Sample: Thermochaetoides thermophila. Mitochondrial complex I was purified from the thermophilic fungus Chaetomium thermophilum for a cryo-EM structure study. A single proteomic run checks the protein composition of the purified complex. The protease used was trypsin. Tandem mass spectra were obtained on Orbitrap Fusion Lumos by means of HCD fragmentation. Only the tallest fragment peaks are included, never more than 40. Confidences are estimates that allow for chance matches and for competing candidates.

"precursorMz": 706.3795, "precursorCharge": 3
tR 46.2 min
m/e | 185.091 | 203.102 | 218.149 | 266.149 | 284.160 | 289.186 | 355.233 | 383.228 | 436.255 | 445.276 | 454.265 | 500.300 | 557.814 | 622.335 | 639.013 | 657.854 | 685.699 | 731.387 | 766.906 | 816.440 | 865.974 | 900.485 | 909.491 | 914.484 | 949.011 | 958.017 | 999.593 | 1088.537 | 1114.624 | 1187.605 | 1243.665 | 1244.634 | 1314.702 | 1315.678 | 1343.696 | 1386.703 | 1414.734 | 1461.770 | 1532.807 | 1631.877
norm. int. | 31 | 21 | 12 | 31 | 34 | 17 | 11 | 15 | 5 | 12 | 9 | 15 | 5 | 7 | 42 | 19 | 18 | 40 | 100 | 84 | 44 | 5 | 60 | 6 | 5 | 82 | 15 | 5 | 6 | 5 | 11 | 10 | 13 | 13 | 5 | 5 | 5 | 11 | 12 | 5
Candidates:
* TTPSVVAFAEDGERLVGVAAK [0.99]
Modified residues: none | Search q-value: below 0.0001 | Species: Chaetomium thermophilum | Order not fixed by the main ion series: G12-V16, G17-V18, A20-K21
Fragment assignments: 185.091 -> b2-H2O+, 203.102 -> b2+, 218.149 -> y2+, 266.149 -> int. PSV-H2O, 284.160 -> int. PSV, 289.186 -> y3+, 383.228 -> int. PSVV, 445.276 -> y5+, 454.265 -> int. PSVVA, 500.300 -> y10++, 557.814 -> y11++, 622.335 -> y12++, 639.013 -> y19+++, 657.854 -> y13++, 731.387 -> y14++, 766.906 -> y15++, 816.440 -> y16++, 865.974 -> y17++, 900.485 -> y18-H2O++, 909.491 -> y18++, 949.011 -> y19-H2O++, 958.017 -> y19++, 999.593 -> y10+, 1114.624 -> y11+, 1243.665 -> y12+, 1314.702 -> y13+, 1461.770 -> y14+, 1532.807 -> y15+, 1631.877 -> y16+